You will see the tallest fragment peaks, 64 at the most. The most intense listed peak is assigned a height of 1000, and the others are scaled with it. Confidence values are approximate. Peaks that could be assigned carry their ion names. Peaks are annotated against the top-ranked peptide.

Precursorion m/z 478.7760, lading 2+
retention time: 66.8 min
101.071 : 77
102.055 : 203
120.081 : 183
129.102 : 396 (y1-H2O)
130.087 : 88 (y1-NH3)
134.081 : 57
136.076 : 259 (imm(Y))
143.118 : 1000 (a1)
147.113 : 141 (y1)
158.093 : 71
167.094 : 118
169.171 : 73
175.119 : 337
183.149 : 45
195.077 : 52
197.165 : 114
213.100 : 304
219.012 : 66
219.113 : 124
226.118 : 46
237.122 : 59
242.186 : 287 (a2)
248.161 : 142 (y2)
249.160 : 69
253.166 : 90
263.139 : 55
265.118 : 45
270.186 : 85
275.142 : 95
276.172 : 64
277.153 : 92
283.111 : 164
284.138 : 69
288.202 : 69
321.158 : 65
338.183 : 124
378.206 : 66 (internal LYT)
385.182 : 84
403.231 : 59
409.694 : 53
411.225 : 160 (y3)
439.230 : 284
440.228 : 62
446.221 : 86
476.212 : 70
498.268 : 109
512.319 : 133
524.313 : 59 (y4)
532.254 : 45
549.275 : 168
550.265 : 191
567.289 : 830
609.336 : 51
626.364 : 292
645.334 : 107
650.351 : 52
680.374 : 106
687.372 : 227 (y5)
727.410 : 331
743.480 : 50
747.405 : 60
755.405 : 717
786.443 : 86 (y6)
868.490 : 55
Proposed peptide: [+57.0215]-IVYLYTK (confidence 75%); alternatively other (confidence 25%)

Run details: The sample was taken from Homo sapiens. Conditions of this sample: material: CD4+ T helper cells (TH0 culture); treatment: UV crosslinking; extract: oligo-dT RNA interactome capture eluate, RNase treated. Proteins were proteolysed with trypsin. Fragmentation: HCD; instrument: Q Exactive HF.